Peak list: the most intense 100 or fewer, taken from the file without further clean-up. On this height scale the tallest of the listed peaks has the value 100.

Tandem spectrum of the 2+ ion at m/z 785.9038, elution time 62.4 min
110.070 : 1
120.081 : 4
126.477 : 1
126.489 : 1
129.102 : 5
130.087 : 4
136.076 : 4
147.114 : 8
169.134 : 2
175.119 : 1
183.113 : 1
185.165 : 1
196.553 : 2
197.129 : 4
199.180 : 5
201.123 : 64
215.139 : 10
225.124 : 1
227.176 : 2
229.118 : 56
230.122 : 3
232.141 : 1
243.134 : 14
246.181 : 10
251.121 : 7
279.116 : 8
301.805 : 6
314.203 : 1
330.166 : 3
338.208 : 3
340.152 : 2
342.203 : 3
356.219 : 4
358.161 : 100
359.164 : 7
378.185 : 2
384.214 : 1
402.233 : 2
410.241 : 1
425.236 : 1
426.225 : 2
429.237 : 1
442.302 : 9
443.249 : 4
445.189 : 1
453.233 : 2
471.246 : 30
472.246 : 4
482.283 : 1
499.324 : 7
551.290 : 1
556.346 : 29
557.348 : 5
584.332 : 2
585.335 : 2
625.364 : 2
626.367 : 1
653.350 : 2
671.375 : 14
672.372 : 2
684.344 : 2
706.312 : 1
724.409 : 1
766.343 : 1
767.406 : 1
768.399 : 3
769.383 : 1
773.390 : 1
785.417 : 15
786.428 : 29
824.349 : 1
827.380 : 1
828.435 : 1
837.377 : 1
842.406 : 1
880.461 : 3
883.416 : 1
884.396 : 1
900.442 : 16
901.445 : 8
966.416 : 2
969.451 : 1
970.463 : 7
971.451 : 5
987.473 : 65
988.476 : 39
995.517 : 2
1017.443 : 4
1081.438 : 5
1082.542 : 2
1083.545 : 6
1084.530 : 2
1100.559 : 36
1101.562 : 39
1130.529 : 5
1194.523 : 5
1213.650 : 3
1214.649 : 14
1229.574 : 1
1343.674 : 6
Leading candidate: DIEILSDNN(+0.98)GGPVVK
Certainty: 98%
Mass error: +2.8 ppm; Matched intensity: 79%; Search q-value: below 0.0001; Species: Sordaria macrospora; Order not fixed by the main ion series: D1-I2, S6-N8, P12-V13
Fragment assignments: 358.161 b_3+; 987.473 y_10+; 201.123 a_2+; 229.118 b_2+; 1101.562 y_11+ M+1; 988.476 y_10+ M+1; 1100.559 y_11+; 471.246 b_4+; 556.346 y_6+; 900.442 b_8+; 671.375 y_7+; 243.134 int. IE; 246.181 y_2+; 215.139 int. IE-CO; 442.302 y_4+; 147.114 y_1+; 901.445 b_8+ M+1; 499.324 y_5+; 970.463 y_10-NH3+; 359.164 b_3+ M+1; 1083.545 y_11-NH3+; 557.348 y_6+ M+1; 129.102 y_1-H2O+; 199.180 int. IL-CO; 130.087 y_1-NH3+; 197.129 int. PV; 472.246 b_4+ M+1; 356.219 int. IEI; 443.249 a_4+; 1213.650 y_12+; 768.399 y_8-NH3+; 338.208 int. IEI-H2O; 330.166 a_3+; 230.122 b_2+ M+1; 340.152 b_3-H2O+; 169.134 int. PV-CO; 584.332 b_5+; 1082.542 y_11-H2O+; 227.176 int. IL; 653.350 b_6-H2O+; 453.233 b_4-H2O+; 225.124 int. IE-H2O; 969.451 y_10-H2O+; 883.416 b_8-NH3+; 429.237 int. ILSD

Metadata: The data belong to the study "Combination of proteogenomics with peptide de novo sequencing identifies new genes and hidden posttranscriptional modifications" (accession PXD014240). The sample was sourced from Sordaria macrospora. Conditions of this sample: strain: R19027 (wild type); genotype: wild type; genome: PRJNA391581; material: mycelium; time: 7 days; medium: BMM liquid medium; method: trypsin digestion, pH 8. Proteins were digested with trypsin.